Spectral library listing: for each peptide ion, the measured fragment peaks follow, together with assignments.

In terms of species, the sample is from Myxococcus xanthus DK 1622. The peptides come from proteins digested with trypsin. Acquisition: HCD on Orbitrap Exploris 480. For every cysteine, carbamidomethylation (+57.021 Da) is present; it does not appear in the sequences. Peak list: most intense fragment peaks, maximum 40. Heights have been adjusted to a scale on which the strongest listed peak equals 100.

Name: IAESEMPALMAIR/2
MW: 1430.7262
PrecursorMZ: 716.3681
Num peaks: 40
278.154 5
287.137 4
314.171 8 b3
328.115 6 int ESE-H2O
346.125 6 int ESE
348.123 4 int SEM
359.240 4 y3
383.198 4
386.232 5 y7++
399.151 4
401.211 4
417.161 5 int AESE
429.213 6
464.731 5
472.271 3 y4-H2O
490.281 6 y4
512.235 4 b5-H2O
530.261 5
548.201 4
576.319 4
578.297 4
603.367 3 y5
661.291 3 b6
674.401 4 y6
707.861 4 precursor-NH3++
708.353 5
758.348 7
771.456 100 y7
857.420 6
902.496 32 y8
928.449 5
1031.538 16 y9
1042.499 9
1118.571 30 y10
1155.575 4
1194.620 5
1229.616 3
1247.612 19 y11
1286.610 3
1318.650 10 y12
Probability correct: 99%

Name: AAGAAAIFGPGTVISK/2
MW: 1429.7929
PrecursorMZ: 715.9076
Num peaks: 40
258.110 5
271.141 37 b4
297.156 18
314.182 16 a5
342.177 38 b5
347.230 10 y3
368.193 11
384.226 7
385.219 17 a6
386.242 4
395.208 4 b6-H2O
410.241 6
413.215 51 b6
427.268 5
446.297 5 y4
455.262 13
481.279 7
498.303 9 a7
526.300 14 b7
541.275 4
560.284 10
602.330 5
628.347 4
645.363 5
654.359 11
672.380 4
673.368 6 b8
701.421 31 y7
758.442 68 y8
796.426 5
830.464 4
897.453 5
901.496 6
905.510 100 y9
953.547 4
993.516 4
1018.594 44 y10
1060.517 6
1089.632 42 y11
1160.669 23 y12
Probability correct: 90%

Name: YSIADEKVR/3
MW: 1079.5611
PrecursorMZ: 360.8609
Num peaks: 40
257.161 50 y2-NH3
258.144 59
266.164 22 y4++
267.661 14
268.156 13
274.188 14 y2
275.171 26
276.667 14
290.665 13
322.515 22
333.174 49
343.017 19
359.198 43 y6++
363.180 16
380.205 20
388.256 47
404.213 40
410.766 13
415.741 27 y7++
424.265 16
432.260 14
432.758 23
446.301 13
459.256 40 y8++
459.749 23
460.306 21
501.340 34
517.813 20
519.239 15
531.328 16 y4
561.311 27
569.814 23
570.315 58
588.371 31
592.397 17
620.393 13
646.352 38 y5
717.389 100 y6
735.416 54
736.416 69
Probability correct: 99%